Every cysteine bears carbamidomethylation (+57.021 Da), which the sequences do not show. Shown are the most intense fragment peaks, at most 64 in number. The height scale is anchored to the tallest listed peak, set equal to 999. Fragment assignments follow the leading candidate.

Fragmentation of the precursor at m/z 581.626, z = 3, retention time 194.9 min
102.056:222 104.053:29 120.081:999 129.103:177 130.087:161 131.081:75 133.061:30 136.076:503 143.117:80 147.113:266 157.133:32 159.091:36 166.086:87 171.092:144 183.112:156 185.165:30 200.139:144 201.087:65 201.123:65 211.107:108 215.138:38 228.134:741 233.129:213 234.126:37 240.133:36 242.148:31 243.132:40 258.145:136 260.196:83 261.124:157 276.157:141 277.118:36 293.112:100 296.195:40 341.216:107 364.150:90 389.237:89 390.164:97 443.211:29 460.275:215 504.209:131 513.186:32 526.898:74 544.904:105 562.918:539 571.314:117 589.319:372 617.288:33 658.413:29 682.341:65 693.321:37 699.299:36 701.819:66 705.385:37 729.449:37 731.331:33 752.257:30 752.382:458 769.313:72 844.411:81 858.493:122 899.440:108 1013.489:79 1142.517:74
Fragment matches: 102.056 [Imm-E] | 120.081 [Imm-F] | 129.103 [y1-H2O] | 130.087 [y1-NH3] | 136.076 [Imm-Y] | 147.113 [y1] | 200.139 [a2] | 201.087 [internal-EA] | 211.107 [b2-NH3] | 215.138 [internal-LE-CO] | 228.134 [b2] | 233.129 [internal-PY-CO] | 243.132 [internal-LE] | 258.145 [y2-H2O] | 261.124 [internal-PY] | 276.157 [y2] | 293.112 [internal-YE] | 341.216 [b3] | 364.150 [internal-YEA] | 389.237 [y3] | 390.164 [internal-PYE] | 443.211 [internal-EALE] | 460.275 [y4] | 504.209 [internal-PYEN] | 571.314 [y5-H2O] | 589.319 [y5] | 693.321 [y11-NH3^2] | 701.819 [y11^2] | 752.382 [y6] | 844.411 [b7] | 899.440 [y7] | 1013.489 [y8] | 1142.517 [y9]
Leading candidate: LNIPYENFYEALEK (prob. 0.99)
Modifications: none
Formula: C82H119N17O25
Share of listed intensity explained: 74%
Backbone bonds with an ion: 11 of 13
From protein: Neuroendocrine convertase 1 (PCSK1, P29120)
Position in protein: 693-706
Neutral mass: 1741.856 Da
Residues whose order the peaks leave open: L1-N2, P4-Y5

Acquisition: Origin (species): Homo sapiens. Digestion: trypsin. Fragmentation used: HCD.